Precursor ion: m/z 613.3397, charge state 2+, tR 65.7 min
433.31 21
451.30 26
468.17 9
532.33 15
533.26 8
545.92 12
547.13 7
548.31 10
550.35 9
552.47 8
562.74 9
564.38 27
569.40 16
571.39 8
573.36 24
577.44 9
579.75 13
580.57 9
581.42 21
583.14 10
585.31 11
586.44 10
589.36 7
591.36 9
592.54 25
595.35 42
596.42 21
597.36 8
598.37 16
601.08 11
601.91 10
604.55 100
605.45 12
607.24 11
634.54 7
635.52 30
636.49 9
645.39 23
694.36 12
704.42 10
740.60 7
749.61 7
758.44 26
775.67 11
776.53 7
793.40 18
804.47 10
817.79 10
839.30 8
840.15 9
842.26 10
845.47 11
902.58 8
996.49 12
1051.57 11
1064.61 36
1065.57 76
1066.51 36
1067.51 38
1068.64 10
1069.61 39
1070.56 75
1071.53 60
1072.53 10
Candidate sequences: {"(+304.21)-QVLLSGC(+45.99)R": "very high, 99%"}
Mods: a TMTpro tag on the N-terminus and methylthio (MMTS) blocking on C7 | Theoretical neutral mass: 1224.6643 Da | Error: +0.4 ppm | Explained intensity: 22% | Cleavages seen: 7 of 7 | Observed mass: 1224.665 Da
What each peak is: 604.55 (parent-H2O++); 758.44 (b(4)+); 645.39 (b(3)+); 433.31 (b(1)+); 793.40 (y(7)+); 532.33 (b(2)+); 694.36 (y(6)+); 845.47 (b(5)+); 1051.57 (b(7)+); 468.17 (y(4)+); 902.58 (b(6)+); 740.60 (b(4)-H2O+)

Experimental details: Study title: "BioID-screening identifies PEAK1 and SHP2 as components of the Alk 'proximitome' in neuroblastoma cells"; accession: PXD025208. Sample origin: Homo sapiens. Streptavidin pull-down of biotinylated proteins, on-bead LysC/trypsin digestion, TMTpro 16-plex labelling, high-pH reversed-phase fractionation into 5 fractions; nanoLC C18 on Orbitrap Fusion Lumos, SPS-MS3 reporter quantitation. Experimental condition: strain: neuroblastoma cell line expressing inducible ALK-BirA*; material: cells; extract: streptavidin pull-down of biotinylated proteins. The enzyme used for digestion was trypsin. Acquired on Orbitrap Fusion Lumos with CID. Fragment tolerance: 0.5 m/z.